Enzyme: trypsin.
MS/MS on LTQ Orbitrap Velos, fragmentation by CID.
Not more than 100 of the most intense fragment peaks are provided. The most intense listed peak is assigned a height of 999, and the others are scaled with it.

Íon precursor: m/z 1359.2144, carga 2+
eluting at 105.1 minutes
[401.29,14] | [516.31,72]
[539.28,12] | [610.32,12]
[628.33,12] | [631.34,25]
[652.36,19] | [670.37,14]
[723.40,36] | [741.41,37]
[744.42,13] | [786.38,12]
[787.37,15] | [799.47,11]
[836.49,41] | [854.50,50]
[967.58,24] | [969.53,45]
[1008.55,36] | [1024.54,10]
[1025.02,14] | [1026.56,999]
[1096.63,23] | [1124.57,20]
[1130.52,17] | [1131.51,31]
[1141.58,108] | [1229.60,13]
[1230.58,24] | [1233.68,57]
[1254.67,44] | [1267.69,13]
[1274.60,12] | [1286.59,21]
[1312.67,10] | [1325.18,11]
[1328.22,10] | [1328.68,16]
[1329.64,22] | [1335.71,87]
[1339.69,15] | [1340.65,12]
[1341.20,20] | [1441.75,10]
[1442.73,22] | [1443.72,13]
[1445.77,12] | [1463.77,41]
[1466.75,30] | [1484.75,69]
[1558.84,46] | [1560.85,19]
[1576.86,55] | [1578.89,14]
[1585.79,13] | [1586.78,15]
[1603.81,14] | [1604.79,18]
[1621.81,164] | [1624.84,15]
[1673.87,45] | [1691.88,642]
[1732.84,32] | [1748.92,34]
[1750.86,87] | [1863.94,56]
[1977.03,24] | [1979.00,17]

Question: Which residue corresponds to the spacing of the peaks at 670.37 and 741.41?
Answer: Measured gap 71.04 versus residue mass 71.04: a match to alanine (A).

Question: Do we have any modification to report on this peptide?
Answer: No, none to report.

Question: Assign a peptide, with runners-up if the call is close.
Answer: ALTAIAEALLEHETLDGPQIDDLIR (prob. 99%)

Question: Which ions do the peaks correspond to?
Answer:
1026.56 → y9
1691.88 → b16
1621.81 → y14
1141.58 → y10
1750.86 → y15
516.31 → y4
1484.75 → y13
1233.68 → b12
1863.94 → y16
1576.86 → b15
854.50 → b9
1558.84 → b15-18
1673.87 → b16-18
969.53 → y8
1254.67 → y11
836.49 → b9-18
1463.77 → b14
741.41 → b8
1008.55 → y9-18
723.40 → b8-18
1748.92 → b17
1732.84 → y15-18
1466.75 → y13-18
631.34 → y5
1977.03 → y17
967.58 → b10
1096.63 → b11
1124.57 → y20^2
652.36 → b7-18
1604.79 → y14-17
401.29 → y3
1603.81 → y14-18
670.37 → b7
744.42 → y6
1445.77 → b14-18
1024.54 → y18^2

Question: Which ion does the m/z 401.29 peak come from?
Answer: The peak at m/z 401.29 is the ion y3, which here means the last 3 residues (LIR), charge 1+.

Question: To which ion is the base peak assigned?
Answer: The ion observed at m/z 1026.56 is y9. It represents the last 9 residues (GPQIDDLIR), charge 1+.

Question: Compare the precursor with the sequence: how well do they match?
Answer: m/z (calc) = 1359.2214; error = -5.2 ppm.

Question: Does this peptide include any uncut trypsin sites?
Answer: None were missed.